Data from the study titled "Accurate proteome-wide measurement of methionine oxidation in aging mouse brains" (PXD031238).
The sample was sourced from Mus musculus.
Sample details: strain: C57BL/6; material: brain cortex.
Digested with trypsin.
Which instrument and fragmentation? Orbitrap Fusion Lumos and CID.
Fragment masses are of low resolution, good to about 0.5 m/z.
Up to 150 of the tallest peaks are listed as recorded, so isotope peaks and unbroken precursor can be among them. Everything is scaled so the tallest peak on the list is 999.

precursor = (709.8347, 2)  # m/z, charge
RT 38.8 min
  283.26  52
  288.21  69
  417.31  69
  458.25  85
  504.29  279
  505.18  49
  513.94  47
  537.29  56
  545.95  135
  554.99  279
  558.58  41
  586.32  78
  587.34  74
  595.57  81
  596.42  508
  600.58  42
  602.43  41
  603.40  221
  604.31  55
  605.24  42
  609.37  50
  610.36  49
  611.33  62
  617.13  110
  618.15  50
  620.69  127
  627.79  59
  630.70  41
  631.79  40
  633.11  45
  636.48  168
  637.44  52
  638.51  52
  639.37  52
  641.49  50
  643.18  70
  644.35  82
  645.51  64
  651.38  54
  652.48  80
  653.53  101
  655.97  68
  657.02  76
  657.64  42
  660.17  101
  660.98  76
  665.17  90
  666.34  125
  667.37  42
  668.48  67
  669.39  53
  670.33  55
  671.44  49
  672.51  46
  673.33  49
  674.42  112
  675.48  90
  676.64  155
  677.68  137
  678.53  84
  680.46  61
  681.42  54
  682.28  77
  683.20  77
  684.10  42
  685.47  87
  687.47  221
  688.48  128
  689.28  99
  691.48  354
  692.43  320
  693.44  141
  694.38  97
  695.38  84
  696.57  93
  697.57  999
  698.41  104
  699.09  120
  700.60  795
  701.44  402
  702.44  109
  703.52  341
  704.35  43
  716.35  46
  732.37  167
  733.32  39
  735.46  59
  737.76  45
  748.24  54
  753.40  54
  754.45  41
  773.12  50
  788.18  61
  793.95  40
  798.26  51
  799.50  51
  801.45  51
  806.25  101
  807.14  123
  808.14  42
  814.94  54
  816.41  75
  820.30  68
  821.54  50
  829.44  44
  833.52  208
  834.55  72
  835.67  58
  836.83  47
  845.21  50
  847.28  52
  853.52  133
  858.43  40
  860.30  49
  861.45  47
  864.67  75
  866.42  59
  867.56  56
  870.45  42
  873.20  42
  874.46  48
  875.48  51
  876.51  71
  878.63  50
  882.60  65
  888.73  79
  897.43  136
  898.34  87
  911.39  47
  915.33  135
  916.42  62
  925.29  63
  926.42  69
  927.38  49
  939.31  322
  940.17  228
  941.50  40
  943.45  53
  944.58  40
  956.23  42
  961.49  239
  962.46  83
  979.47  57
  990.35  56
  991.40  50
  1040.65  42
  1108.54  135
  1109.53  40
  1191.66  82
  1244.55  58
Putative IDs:
1. FYM[Oxidation]QTEVSELR (0.99)
Chemical formula: C62H95N15O21S | Calculated mass: 1417.6548 Da | Share of listed intensity explained: 23% | Backbone bonds with an ion: 9 of 10 | Protein: Apoptosis-inducing factor 3 (Aifm3, Q3TY86) | Protein positions: 391-401 | Stretches of unproven order: S8-E9
Fragment assignments: 700.60 prec-H2O^2, 554.99 y9^2, 504.29 y4, 961.49 y8, 603.40 y5, 833.52 y7, 636.48 y10^2, 732.37 y6, 897.43 b7-H2O, 1108.54 y9, 915.33 b7, 458.25 b3, 962.46 y8 iso1, 834.55 y7 iso1, 288.21 y2, 916.42 b7 iso1, 1244.55 b10, 604.31 y5 iso1, 943.45 y8-H2O, 505.18 y4 iso1, 944.58 y8-H2O iso1, 1109.53 y9 iso1, 733.32 y6 iso1